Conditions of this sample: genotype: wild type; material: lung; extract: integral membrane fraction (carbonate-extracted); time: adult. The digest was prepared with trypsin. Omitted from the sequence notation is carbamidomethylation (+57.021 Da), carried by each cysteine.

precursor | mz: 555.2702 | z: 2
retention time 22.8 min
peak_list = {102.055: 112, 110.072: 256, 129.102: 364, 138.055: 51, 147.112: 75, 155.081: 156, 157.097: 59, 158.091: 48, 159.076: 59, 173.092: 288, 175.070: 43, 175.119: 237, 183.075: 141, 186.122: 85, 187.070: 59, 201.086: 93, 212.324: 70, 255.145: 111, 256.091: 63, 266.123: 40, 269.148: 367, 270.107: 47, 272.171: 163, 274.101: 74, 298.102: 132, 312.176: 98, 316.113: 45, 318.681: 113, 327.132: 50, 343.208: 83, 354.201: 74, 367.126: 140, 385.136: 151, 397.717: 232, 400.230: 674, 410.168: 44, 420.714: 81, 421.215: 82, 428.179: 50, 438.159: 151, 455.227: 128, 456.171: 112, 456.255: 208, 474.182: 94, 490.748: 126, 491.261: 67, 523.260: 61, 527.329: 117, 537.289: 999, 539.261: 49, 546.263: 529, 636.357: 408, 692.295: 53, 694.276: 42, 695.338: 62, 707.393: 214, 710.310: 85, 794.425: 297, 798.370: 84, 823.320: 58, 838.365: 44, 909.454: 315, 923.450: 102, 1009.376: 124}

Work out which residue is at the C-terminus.
Arginine (R).

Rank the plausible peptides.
{"EADSAVHGAPR": "99%"}

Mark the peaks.
102.055 [a1]; 110.072 [immonium H]; 158.091 [y1-NH3]; 159.076 [internal SA]; 173.092 [a2]; 175.119 [y1]; 183.075 [b2-H2O]; 187.070 [internal AD]; 201.086 [b2]; 255.145 [y2-NH3]; 256.091 [internal ADS-H2O]; 266.123 [internal HGA]; 269.148 [y5++]; 272.171 [y2]; 274.101 [internal ADS]; 298.102 [b3-H2O]; 316.113 [b3]; 318.681 [y6++]; 343.208 [y3]; 354.201 [y7++]; 385.136 [b4-H2O]; 397.717 [y8++]; 400.230 [y4]; 455.227 [y9++]; 456.171 [b5-H2O]; 474.182 [b5]; 490.748 [y10++]; 537.289 [y5]; 546.263 [prec-H2O++]; 636.357 [y6]; 692.295 [b7-H2O]; 707.393 [y7]; 710.310 [b7]; 794.425 [y8]; 838.365 [b9]; 909.454 [y9]

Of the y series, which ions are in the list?
y1, y2, y3, y4, y5, y6, y7, y8, y9 and y10.

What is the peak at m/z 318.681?
The identity of the m/z 318.681 peak is y6++: the last 6 residues (VHGAPR), charge 2+.

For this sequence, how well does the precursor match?
Theoretical m/z = 555.2703, thus error = -0.3 ppm.